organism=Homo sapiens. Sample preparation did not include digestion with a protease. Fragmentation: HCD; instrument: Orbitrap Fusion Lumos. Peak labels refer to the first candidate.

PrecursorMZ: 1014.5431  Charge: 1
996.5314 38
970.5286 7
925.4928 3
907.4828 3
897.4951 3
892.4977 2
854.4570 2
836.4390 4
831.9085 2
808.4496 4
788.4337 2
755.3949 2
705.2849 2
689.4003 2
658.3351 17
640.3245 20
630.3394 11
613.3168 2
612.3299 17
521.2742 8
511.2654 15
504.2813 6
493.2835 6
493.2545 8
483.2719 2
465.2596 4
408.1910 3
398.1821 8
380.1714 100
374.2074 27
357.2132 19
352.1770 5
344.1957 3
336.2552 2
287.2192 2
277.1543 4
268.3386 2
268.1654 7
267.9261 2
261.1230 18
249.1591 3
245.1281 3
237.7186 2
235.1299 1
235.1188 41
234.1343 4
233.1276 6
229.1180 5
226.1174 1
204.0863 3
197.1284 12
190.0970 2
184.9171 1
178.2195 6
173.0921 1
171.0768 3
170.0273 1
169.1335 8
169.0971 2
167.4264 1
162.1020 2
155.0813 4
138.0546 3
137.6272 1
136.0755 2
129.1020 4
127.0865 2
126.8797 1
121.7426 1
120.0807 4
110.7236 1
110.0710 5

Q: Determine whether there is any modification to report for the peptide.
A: Negative.

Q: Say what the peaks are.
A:
mz,ion
357.21,y4
504.28,y5
235.12,b2
398.18,b3
511.27,b4
658.34,b5
854.46,b7
925.49,b8
493.25,b4-H2O
640.32,b5-H2O
836.44,b7-H2O
907.48,b8-H2O
483.27,a4
630.34,a5
897.50,a8
996.53,precursor-H2O
268.17,internal PVA
344.20,internal FPV
374.21,internal PYL
521.27,internal PYLF
110.07,imm. H
120.08,imm. F
136.08,imm. Y

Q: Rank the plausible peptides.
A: HPYLFPVAA (secure, 99%)

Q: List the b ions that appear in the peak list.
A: b2, b3, b4, b5, b7 and b8.

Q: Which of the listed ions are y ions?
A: y4 and y5.

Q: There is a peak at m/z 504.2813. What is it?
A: m/z 504.2813 is identified as y5, representing the last 5 residues (FPVAA), charge 1+.